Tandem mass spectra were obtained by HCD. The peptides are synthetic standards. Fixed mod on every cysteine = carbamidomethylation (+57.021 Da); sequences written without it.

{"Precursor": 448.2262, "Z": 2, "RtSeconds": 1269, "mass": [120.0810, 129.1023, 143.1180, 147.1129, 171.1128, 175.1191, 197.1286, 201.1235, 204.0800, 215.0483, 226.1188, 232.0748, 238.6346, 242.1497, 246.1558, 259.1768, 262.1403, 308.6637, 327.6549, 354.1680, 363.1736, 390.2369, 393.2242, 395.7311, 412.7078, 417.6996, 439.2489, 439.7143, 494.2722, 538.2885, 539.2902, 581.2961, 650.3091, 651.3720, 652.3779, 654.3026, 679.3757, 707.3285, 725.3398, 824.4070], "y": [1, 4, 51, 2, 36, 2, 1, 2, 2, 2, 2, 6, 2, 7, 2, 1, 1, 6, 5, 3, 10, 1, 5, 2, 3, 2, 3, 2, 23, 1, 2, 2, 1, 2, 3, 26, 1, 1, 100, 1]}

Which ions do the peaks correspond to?
175.1191 is y1 +R, 246.1558 is y2 +A, 393.2242 is y3 +F, 494.2722 is y4 +T, 654.3026 is y5 +C, 327.6549 is y5^2, 725.3398 is y6 +A, 363.1736 is y6^2, 824.4070 is y7 +V, 412.7078 is y7^2, 171.1128 is b2 +AV, 242.1497 is b3 +A, 238.6346 is y4-18^2, 707.3285 is y6-18, 354.1680 is y6-18^2, 143.1180 is a2, 439.7143 is precursor-17^2, 204.0800 is internal AC-28, 232.0748 is internal AC, 120.0810 is Imm-F

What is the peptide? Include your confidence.
AVACTFAR
Reliability: confident

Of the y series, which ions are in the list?
y1, y2, y3, y4, y5, y6 and y7.

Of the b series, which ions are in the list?
b2 and b3.

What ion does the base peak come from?
The peak at m/z 725.3398 is assigned to y6, which represents the last 6 residues (ACTFAR), charge 1+.

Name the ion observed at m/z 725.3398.
That's y6 at m/z 725.3398, in other words the last 6 residues (ACTFAR), charge 1+.